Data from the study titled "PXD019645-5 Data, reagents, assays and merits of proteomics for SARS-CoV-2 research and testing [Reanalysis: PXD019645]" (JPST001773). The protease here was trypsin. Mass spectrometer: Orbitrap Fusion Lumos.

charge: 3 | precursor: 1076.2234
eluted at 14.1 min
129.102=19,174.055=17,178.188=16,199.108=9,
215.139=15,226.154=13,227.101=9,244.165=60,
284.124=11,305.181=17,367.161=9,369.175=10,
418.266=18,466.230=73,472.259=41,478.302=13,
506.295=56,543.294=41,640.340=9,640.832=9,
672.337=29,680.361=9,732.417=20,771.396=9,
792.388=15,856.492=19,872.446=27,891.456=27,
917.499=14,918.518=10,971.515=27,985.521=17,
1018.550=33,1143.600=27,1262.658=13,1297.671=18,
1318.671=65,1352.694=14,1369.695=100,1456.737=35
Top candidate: KYTLPPGVDPTQVSSSLSPEGTLTVEAPMPK - 90%
Modifications: none
Theoretical neutral mass: 3225.6479 Da
Mass error: +0.1 ppm
Bond coverage: 14 of 30
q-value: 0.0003
Measured neutral mass: 3225.648 Da
Order taken from the database: K1-L4, P5-V8, P10-Q12, V13-L17, P19-E20, G21-T22, P28-M29, P30-K31
Fragment ions:
  129.102 y1-H2O
  199.108 internal PT
  215.139 internal TL
  226.154 y2-H2O
  227.101 internal PE
  244.165 y2
  284.124 internal PEG
  369.175 internal PGVD
  466.230 internal PPGVD
  472.259 y4
  478.302 a4
  506.295 b4
  543.294 y5
  640.340 b12-H2O 2+
  640.832 b12-NH3 2+
  672.337 y6
  771.396 y7
  856.492 b8
  872.446 y8
  971.515 b9
  985.521 y9
  1143.600 y11
  1297.671 b12
  1369.695 y13
  1456.737 y14